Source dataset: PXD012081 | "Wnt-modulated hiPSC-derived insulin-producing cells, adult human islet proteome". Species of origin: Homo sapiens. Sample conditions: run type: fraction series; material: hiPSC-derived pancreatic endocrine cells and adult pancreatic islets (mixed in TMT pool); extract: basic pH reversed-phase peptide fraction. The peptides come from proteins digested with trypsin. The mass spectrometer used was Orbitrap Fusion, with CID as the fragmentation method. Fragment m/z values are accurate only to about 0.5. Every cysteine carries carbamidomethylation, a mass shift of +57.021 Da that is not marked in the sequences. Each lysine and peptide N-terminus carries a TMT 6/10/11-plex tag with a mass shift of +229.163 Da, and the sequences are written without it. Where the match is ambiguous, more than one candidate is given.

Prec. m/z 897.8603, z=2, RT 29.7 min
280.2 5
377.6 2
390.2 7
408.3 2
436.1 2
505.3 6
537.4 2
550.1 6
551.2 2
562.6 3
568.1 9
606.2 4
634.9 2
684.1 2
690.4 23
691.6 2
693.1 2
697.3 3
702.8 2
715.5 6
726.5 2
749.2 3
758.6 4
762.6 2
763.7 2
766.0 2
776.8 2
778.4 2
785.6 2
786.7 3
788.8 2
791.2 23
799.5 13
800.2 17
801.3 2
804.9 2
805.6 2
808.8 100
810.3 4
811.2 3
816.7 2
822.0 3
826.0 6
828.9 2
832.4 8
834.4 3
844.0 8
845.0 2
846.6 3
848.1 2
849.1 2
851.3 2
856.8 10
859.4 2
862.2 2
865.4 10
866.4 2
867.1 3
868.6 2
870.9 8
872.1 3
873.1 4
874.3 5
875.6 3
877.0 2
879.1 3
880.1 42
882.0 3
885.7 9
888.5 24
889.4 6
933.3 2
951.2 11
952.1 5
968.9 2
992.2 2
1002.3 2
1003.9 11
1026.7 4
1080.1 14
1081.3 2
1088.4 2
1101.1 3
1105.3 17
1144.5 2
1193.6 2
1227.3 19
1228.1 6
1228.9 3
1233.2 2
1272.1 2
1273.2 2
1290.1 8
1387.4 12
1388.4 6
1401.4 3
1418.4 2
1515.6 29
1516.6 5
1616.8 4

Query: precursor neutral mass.
It is 1793.706 Da, since (m/z − 1.00728) × 2 gives that value.

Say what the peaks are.
1515.6 = b10+ | 888.5 = precursor-H2O++ | 791.2 = b5+ | 690.4 = b4+ | 1227.3 = b8+ | 1105.3 = y8+ | 1080.1 = b7+ | 1387.4 = b9+ | 1003.9 = y7+ | 951.2 = b6+ | 568.1 = y4+ | 844.0 = y6+ | 1290.1 = y10+ | 826.0 = y6-H2O+ | 1388.4 = b9+ 13C | 550.1 = y4-H2O+ | 1516.6 = b10+ 13C | 952.1 = b6+ 13C | 1418.4 = y11+ | 551.2 = y4-H2O+ 13C | 845.0 = y6+ 13C | 1081.3 = b7+ 13C

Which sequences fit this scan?
#1 FQGQTCEM[Oxidation]CQTC (confidence 99%)

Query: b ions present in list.
b4, b5, b6, b7, b8, b9 and b10.